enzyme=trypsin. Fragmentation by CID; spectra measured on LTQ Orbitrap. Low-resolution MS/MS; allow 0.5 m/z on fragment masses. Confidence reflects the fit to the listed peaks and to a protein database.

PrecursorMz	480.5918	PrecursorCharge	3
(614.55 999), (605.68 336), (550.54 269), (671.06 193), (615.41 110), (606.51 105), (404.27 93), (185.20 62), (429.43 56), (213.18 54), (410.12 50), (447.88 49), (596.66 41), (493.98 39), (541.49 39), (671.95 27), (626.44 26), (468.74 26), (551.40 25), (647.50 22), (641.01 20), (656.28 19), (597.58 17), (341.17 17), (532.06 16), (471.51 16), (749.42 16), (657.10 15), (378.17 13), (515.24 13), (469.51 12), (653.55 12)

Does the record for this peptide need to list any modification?
No reportable modification.

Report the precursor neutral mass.
1438.754 Da, found by subtracting 1.00728 from the m/z and multiplying the difference by 3.

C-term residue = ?
It is lysine (K).

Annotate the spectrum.
614.55 -> y11++, 605.68 -> y11-H2O++ or y11-NH3++, 550.54 -> y10++, 671.06 -> y12++, 404.27 -> y11-H2O+++ or y11-NH3+++, 185.20 -> a2, 429.43 -> y8++, 213.18 -> b2, 410.12 -> y11+++, 447.88 -> y12+++, 493.98 -> y9++, 647.50 -> b12++

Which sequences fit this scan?
VLQLERGEHSGSK [0.99]

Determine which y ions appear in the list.
y8, y9, y10, y11 and y12.

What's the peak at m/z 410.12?
m/z 410.12 represents y11+++, namely the last 11 residues (QLERGEHSGSK), charge 3+.

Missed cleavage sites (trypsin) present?
The chain stayed uncut after R6, which makes 1.